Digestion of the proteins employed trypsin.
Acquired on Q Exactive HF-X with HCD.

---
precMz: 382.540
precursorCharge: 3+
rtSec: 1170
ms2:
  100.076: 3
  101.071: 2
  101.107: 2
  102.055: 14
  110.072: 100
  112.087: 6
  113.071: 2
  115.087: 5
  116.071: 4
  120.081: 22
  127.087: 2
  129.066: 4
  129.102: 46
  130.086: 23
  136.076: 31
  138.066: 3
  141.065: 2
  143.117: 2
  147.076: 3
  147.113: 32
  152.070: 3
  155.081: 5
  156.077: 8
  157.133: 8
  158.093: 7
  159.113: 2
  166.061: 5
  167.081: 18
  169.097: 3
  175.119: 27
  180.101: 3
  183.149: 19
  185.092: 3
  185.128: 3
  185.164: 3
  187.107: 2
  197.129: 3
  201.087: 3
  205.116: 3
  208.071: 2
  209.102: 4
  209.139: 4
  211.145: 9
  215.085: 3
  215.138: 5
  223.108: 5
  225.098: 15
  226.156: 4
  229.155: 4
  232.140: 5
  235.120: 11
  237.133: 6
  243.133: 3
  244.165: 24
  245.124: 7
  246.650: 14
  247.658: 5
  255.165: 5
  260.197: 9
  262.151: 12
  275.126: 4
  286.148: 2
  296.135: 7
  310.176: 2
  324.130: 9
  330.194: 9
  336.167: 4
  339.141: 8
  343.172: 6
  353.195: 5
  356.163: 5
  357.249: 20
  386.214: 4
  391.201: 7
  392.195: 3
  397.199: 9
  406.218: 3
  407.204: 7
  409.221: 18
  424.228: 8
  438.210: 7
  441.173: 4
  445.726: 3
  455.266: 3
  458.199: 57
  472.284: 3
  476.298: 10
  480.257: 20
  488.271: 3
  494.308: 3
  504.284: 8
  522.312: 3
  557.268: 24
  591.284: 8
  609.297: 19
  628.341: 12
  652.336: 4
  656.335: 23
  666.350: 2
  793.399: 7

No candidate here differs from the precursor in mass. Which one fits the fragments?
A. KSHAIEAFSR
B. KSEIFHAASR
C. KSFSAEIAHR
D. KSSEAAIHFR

Candidate A.

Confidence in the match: confident
Labelled peaks: [(101.107, "a1"), (102.055, "imm E"), (110.072, "imm H"), (112.087, "imm R-NH3"), (120.081, "imm F"), (158.093, "y1-NH3"), (175.119, "y1"), (205.116, "y3^2"), (245.124, "y2-NH3"), (262.151, "y2"), (296.135, "internal-SHA"), (336.167, "b3-NH3"), (353.195, "b3"), (392.195, "y3-NH3"), (406.218, "b4-H2O"), (407.204, "b4-NH3"), (409.221, "y3"), (424.228, "b4"), (480.257, "y4"), (591.284, "y5-H2O"), (609.297, "y5"), (666.350, "b6")]